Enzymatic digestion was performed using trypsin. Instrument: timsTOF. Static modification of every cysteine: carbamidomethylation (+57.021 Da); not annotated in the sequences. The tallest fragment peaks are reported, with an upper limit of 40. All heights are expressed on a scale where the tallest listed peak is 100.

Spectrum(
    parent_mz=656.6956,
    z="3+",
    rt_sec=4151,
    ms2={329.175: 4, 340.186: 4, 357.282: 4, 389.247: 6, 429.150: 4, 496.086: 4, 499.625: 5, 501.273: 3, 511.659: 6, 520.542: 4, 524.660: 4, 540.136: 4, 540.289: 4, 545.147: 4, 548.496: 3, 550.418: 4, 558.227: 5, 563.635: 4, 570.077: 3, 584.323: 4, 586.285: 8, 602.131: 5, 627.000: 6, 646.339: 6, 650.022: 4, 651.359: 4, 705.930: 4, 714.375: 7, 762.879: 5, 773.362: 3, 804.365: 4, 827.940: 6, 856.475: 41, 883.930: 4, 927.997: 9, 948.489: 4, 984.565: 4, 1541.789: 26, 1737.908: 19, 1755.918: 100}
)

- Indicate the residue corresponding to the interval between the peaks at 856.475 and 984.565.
  The gap is 128.090, which matches lysine (K), residue mass 128.095.

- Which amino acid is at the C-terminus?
  Residue: lysine (K).

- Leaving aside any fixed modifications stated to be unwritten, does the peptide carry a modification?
  No, none.

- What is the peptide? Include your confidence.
  LVTINQEWKPIEELQK (99%)

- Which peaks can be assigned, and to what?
  * 646.339 = y5
* 856.475 = y7
* 984.565 = y8
* 714.375 = y11 2+
* 1541.789 = y12
* 827.940 = y13 2+
* 1755.918 = y14
* 927.997 = y15 2+
* 762.879 = y12-NH3 2+
* 1737.908 = y14-H2O
* 340.186 = int. PIE
* 558.227 = int. NQEW

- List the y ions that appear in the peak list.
  y5, y7, y8, y11, y12, y13, y14 and y15.